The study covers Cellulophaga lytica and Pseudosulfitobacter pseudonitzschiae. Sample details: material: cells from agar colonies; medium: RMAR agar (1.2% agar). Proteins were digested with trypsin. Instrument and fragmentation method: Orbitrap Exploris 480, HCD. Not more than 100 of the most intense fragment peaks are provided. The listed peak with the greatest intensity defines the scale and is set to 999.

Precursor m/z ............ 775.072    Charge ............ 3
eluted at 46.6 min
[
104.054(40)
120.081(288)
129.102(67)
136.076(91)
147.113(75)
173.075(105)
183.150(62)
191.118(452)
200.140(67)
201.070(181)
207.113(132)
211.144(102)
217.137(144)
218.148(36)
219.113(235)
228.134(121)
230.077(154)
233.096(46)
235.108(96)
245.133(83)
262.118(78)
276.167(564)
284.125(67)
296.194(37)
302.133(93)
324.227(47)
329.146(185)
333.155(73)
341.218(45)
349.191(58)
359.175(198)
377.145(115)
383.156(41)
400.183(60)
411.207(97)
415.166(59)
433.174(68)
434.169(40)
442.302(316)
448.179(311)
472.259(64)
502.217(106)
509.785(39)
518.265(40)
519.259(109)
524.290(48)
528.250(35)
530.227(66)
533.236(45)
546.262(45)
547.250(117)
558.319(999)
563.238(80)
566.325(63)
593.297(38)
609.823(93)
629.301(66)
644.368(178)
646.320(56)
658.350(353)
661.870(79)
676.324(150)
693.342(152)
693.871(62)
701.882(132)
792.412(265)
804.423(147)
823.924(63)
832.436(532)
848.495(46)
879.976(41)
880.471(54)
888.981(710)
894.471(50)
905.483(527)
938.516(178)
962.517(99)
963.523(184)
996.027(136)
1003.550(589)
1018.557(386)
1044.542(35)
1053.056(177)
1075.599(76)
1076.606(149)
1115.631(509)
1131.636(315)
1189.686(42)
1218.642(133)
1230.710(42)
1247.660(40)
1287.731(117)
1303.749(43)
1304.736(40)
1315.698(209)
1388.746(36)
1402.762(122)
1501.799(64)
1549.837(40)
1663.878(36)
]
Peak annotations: 276.17 (y2) | 563.24 (y5) | 676.32 (y6) | 804.42 (y7) | 905.48 (y8) | 1018.56 (y9) | 509.79 (y9++) | 1131.64 (y10) | 566.33 (y10++) | 1230.71 (y11) | 1287.73 (y12) | 644.37 (y12++) | 1402.76 (y13) | 701.88 (y13++) | 1549.84 (y14) | 1663.88 (y15) | 832.44 (y15++) | 888.98 (y16++) | 938.52 (y17++) | 996.03 (y18++) | 1053.06 (y19++) | 219.11 (b2) | 333.16 (b3) | 448.18 (b4) | 547.25 (b5) | 823.92 (y15-NH3++) | 879.98 (y16-H2O++) | 880.47 (y16-NH3++) | 1044.54 (y19-NH3++) | 530.23 (b5-NH3) | 191.12 (a2) | 519.26 (a5) | 200.14 (LN-CO internal) | 228.13 (LN internal) | 230.08 (ND internal) | 262.12 (FN internal) | 329.15 (NDV internal) | 377.15 (FND internal) | 434.17 (NFDG internal) | 120.08 (Imm-F)
Sequence: AFNDVLNFDGVILTKLDGDTR
Assignment confidence: firm, 99%
Could also be: -
Modified residues: none
Theoretical neutral mass: 2322.1856 Da
Matched intensity: 50%
Bonds covered: 16 of 20
From protein: Signal recognition particle protein (ffh, F0RF31)
Residues: 234-254
Species: Cellulophaga lytica
Observed mass: 2322.194 Da